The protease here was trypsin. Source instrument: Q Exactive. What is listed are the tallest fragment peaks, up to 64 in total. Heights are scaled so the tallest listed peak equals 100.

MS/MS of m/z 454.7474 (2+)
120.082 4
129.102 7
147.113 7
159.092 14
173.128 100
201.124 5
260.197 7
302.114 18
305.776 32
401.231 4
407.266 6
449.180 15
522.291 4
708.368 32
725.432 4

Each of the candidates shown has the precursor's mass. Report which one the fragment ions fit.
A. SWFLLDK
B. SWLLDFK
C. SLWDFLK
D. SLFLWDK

C fits best. In terms of matched b and y ions, the counts are 1 for A, 2 for B, 6 for C and 3 for D.

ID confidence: very high
Ion assignments: a2 (173.13); y5 (708.37); internal-WD (302.11); internal-WDF (449.18); W immonium (159.09); y1 (147.11); y1-H2O (129.10); y2 (260.20); y3 (407.27); b2 (201.12); y4 (522.29); F immonium (120.08)